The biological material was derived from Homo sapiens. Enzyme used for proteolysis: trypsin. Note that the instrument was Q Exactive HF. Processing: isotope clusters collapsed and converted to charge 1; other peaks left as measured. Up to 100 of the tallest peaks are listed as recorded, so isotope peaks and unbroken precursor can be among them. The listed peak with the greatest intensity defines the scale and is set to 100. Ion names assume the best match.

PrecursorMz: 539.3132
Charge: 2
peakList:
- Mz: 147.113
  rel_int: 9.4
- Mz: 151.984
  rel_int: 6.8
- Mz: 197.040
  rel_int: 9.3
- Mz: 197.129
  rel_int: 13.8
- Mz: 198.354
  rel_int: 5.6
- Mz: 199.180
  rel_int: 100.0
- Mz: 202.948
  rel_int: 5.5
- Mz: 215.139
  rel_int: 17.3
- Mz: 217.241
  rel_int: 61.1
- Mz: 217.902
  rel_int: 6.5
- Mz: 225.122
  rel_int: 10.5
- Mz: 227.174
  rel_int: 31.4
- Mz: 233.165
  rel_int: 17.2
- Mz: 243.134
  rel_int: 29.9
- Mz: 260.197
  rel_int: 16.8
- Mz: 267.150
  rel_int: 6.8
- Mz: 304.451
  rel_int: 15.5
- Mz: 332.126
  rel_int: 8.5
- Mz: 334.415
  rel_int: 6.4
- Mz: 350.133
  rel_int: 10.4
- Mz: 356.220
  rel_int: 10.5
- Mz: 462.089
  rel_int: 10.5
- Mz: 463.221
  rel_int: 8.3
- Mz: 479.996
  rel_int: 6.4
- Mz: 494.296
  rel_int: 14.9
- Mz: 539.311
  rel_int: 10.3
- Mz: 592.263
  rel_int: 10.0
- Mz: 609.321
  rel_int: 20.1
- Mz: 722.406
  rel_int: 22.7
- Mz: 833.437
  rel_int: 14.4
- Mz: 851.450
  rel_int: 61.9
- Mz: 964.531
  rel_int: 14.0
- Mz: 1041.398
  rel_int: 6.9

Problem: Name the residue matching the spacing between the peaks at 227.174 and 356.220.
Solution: Subtraction gives 129.046, which matches the residue mass of glutamate (E) (129.043).

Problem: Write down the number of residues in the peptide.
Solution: It contains 9 residues.

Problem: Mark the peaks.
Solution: y1 at 147.113, y2 at 260.197, y4 at 494.296, y5 at 609.321, y6 at 722.406, y7 at 851.450, y8 at 964.531, b2 at 227.174, b3 at 356.220, y7-H2O at 833.437, a2 at 199.180, precursor(2+) at 539.311, int(LE-CO) at 215.139, int(LE-H2O) at 225.122, int(LE) at 243.134, int(DSF-H2O) at 332.126, int(DSF) at 350.133

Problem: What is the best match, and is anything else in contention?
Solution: LLELDSFLK (confidence 0.99)

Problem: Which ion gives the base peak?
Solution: The identity of the m/z 199.180 peak is a2: the first 2 residues (LL), charge 1+, minus CO.

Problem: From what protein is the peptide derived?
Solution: Proteasome activator complex subunit 3 (PSME3, P61289), residues 38 to 46.